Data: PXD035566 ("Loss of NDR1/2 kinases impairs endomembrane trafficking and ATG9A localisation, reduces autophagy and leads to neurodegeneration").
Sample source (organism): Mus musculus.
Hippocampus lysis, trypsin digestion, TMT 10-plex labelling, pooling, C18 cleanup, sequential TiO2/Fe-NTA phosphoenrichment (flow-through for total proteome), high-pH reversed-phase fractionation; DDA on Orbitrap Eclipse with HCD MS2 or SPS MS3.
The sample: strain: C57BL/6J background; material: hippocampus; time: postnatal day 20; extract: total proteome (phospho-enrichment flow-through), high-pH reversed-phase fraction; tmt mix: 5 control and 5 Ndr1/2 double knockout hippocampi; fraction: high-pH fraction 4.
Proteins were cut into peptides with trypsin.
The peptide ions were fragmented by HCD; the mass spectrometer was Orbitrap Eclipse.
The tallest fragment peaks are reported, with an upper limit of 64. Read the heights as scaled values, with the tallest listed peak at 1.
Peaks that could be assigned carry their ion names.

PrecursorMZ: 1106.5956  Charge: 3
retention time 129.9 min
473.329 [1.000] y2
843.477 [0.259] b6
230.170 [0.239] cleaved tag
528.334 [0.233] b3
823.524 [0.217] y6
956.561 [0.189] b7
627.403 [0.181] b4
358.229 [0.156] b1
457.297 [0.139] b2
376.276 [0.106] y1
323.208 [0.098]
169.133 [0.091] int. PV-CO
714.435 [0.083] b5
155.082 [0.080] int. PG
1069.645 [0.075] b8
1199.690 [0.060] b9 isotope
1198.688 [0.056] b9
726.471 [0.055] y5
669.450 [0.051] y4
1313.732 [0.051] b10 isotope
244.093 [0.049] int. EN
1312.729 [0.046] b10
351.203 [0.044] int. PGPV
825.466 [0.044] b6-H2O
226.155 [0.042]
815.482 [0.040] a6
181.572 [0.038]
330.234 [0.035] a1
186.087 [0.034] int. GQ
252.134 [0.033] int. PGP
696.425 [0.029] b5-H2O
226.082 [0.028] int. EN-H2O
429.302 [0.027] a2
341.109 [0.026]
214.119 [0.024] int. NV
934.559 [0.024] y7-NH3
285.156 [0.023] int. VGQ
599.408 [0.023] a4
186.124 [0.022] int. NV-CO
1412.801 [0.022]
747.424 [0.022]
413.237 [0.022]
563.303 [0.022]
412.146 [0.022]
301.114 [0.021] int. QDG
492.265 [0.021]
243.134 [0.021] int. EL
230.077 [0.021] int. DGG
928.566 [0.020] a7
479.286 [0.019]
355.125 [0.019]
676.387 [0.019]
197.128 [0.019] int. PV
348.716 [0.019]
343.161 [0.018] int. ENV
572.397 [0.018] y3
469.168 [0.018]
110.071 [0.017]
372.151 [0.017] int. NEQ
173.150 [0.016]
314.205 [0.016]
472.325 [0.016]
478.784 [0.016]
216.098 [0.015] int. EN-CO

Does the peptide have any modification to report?
Yes, modified as follows: a TMT 6/10/11-plex tag on the N-terminus and a TMT 6/10/11-plex tag on K28.

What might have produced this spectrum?
[TMT6plex]-QVAVSELLENVGQVNEQDGGAQPGPVPK[TMT6plex]
Match probability: 99%
Runners-up: none in contention

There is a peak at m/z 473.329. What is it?
Identity of m/z 473.329: y2 - the last 2 residues (PK), charge 1+.

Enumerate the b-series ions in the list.
b1, b2, b3, b4, b5, b6, b7, b8, b9 and b10.

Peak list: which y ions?
y1, y2, y3, y4, y5 and y6.